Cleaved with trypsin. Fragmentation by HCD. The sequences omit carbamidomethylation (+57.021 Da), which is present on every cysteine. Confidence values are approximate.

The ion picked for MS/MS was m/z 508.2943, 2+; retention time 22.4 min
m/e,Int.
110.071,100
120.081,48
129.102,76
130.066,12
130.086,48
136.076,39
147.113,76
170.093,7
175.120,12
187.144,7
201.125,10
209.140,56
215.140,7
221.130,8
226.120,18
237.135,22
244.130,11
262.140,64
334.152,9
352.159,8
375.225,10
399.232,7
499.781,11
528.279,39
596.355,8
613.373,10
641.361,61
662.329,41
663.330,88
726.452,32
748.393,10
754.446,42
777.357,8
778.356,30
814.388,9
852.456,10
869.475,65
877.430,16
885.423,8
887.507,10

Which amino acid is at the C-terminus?
K (lysine).

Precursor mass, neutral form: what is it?
Result 1014.574 Da; calc: (m/z − 1.00728) × 2.

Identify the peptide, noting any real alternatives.
1. RLEELLDK, probability 98%

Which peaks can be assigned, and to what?
129.10 is y1-H2O, 130.09 is y1-NH3, 147.11 is y1, 244.13 is y2-H2O, 262.14 is y2, 375.23 is y3, 399.23 is b3, 499.78 is p-NH3²⁺, 528.28 is b4, 641.36 is b5, 726.45 is a6, 754.45 is b6, 869.48 is b7